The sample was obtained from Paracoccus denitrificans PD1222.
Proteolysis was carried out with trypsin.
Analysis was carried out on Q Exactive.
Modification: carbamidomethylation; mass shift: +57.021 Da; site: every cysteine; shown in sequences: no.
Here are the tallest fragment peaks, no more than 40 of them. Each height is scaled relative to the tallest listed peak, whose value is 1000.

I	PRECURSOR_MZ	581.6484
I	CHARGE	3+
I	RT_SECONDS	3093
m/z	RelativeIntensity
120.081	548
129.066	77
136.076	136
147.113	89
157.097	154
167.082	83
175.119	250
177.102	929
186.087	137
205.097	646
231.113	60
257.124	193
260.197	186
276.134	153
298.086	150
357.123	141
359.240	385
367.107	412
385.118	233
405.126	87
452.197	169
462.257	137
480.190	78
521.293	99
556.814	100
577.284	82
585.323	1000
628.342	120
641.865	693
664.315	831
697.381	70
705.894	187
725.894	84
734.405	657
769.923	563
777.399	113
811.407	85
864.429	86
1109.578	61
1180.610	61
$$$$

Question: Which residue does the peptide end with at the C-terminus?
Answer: R, that is, arginine.

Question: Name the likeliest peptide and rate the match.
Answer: GFAGQIGAGTVRPGDAIR
Confidence: 0.99

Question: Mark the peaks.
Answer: 120.081 [Imm-F] | 129.066 [internal AG] | 175.119 [y1] | 177.102 [a2] | 186.087 [internal GQ] | 205.097 [b2] | 257.124 [internal AGQ] | 276.134 [b3] | 359.240 [y3] | 521.293 [y10²⁺] | 556.814 [y11²⁺] | 585.323 [y12²⁺] | 628.342 [y6] | 641.865 [y13²⁺] | 697.381 [y14-NH3²⁺] | 705.894 [y14²⁺] | 725.894 [y15-NH3²⁺] | 734.405 [y15²⁺] | 769.923 [y16²⁺]

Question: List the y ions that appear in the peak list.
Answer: y1, y3, y6, y10, y11, y12, y13, y14, y15 and y16.